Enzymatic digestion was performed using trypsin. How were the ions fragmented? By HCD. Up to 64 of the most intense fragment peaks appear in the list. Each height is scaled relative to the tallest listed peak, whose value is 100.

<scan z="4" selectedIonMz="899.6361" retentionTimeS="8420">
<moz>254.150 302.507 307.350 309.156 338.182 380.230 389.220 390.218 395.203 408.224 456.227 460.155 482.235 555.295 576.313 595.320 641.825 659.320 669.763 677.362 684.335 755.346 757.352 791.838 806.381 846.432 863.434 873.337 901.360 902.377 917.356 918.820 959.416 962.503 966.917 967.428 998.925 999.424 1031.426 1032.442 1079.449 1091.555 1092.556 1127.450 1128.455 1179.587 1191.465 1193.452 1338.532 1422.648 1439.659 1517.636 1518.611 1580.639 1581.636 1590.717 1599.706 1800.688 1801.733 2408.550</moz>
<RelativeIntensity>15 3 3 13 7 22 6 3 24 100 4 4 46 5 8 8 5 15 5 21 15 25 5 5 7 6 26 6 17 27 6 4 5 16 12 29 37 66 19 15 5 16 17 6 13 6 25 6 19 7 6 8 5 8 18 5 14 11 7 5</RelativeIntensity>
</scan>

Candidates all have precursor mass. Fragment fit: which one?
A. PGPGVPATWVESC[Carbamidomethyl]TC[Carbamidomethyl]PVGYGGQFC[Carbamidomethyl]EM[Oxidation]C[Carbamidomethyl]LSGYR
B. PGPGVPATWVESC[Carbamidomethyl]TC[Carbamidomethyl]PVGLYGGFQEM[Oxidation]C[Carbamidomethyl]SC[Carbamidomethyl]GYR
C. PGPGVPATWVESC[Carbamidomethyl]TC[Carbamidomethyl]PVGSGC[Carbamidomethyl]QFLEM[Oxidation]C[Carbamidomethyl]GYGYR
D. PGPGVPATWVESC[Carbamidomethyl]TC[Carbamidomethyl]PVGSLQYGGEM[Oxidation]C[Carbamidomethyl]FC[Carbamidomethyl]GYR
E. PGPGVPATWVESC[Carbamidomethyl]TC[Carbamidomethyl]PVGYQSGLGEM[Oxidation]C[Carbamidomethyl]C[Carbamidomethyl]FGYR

The answer is A. Matched b and y ions: 22 for A, 13 for B, 13 for C, 13 for D and 14 for E.

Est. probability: 0.99
Labelled peaks: 254.150 internal PGV; 309.156 b4; 338.182 y2; 380.230 a5; 390.218 b5-H2O; 395.203 y3; 408.224 b5; 456.227 internal PATW; 482.235 y4; 555.295 internal PATWV; 576.313 b7; 595.320 y5; 669.763 y10²⁺; 677.362 b8; 684.335 internal PATWVE; 755.346 y6; 863.434 b9; 902.377 y7; 962.503 b10; 966.917 y17-CH4SO²⁺; 967.428 y8-CH4SO; 998.925 y17²⁺; 999.424 y17²⁺ isotope; 1031.426 y8; 1091.555 b11; 1092.556 b11 isotope; 1191.465 y9; 1338.532 y10; 1439.659 b14; 1580.639 y13; 1599.706 b15; 1800.688 y15